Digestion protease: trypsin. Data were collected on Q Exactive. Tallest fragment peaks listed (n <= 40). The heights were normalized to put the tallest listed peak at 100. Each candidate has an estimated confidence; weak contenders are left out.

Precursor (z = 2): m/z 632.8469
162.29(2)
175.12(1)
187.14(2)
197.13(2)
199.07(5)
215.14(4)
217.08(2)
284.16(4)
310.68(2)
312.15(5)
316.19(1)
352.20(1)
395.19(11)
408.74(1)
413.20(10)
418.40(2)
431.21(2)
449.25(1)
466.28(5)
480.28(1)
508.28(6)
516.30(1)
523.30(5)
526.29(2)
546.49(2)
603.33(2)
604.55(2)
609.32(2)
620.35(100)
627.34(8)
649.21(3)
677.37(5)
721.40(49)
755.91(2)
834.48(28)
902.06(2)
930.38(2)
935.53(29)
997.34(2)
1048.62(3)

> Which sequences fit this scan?
ESLTLTPGPPPR
Match confidence: firm, 99%

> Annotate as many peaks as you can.
y1 (175.12), internal-LT-28 (187.14), internal-LT-18 (197.13), b2-18 (199.07), internal-LT (215.14), b2 (217.08), y6^2 (310.68), b3-18 (312.15), internal-TLT (316.19), y3-17 (352.20), y8-18^2 (408.74), b4-18 (413.20), b4 (431.21), y4-17 (449.25), y4 (466.28), y10-17^2 (516.30), y5 (523.30), b5-18 (526.29), y6-17 (603.33), y6 (620.35), b6-18 (627.34), y7 (721.40), y8 (834.48), y9 (935.53), y10 (1048.62)